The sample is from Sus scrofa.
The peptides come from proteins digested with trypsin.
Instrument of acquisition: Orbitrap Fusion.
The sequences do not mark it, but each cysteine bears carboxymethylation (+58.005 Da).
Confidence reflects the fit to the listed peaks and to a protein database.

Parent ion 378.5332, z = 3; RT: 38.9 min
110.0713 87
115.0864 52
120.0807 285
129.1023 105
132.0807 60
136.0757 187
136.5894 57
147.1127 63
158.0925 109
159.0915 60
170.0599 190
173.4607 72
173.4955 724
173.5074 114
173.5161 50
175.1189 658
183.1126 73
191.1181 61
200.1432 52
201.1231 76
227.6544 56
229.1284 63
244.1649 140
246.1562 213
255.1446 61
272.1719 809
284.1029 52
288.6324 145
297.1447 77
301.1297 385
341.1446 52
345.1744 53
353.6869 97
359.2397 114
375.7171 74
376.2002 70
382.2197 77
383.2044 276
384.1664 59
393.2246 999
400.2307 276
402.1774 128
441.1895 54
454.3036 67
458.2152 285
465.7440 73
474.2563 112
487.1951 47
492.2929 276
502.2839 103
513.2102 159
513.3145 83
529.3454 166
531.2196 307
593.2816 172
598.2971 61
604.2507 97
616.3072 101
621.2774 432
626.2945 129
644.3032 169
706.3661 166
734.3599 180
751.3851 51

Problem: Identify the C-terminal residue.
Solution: Arginine (R)

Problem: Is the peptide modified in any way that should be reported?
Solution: Modifications to report: none.

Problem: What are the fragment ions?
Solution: immonium Y = 136.0757, y2++ = 136.5894, y1-NH3+ = 158.0925, immonium W = 159.0915, y1+ = 175.1189, y2-NH3+ = 255.1446, y2+ = 272.1719, y3-H2O+ = 382.2197, y3-NH3+ = 383.2044, y3+ = 400.2307, b3-NH3+ = 441.1895, b3+ = 458.2152, y7-NH3++ = 465.7440, y7++ = 474.2563, y4+ = 513.3145, a4+ = 593.2816, b4-NH3+ = 604.2507, b4+ = 621.2774, a5+ = 706.3661, b5+ = 734.3599

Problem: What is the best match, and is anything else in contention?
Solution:
#1 WRDYLQPR - 0.99